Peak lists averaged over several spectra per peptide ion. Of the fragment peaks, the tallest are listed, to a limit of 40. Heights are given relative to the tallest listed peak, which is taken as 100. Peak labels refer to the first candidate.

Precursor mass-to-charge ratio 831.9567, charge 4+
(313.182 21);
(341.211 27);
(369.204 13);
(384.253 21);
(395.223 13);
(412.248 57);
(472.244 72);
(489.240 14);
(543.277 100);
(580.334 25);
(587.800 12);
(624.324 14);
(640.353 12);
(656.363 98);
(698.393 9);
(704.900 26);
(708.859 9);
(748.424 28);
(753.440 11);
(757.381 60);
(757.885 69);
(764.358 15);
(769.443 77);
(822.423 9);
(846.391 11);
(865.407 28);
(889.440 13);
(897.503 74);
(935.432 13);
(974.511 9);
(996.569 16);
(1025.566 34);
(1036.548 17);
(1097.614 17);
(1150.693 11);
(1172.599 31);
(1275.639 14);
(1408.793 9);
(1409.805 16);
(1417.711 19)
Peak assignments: 313.182 int(AVAA); 341.211 b4; 369.204 int(PTGL); 384.253 a5; 412.248 b5; 472.244 y4; 543.277 y5; 580.334 b7; 640.353 int(PTLTVQ); 656.363 y6; 704.900 y13++; 748.424 b9; 769.443 y7; 897.503 y8; 974.511 b11; 996.569 y9; 1025.566 y20++; 1097.614 y10; 1275.639 b14; 1408.793 y13
Interpretation: VAVAAPAPAPEEATPTGLTATPTLTVQLLAPEAR [90%]
Mods: none | Theoretical neutral mass: 3323.7977 Da | Intensity explained: 66% | Backbone bonds with an ion: 14 of 33 | Stretches of unproven order: V1-A4, P6-A7, P8-A9, P10-E11, E12-T14, P15-T21, P22-L24, P31-R34

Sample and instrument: Sample source (organism): Zea mays. MS2 fragmentation method: CID.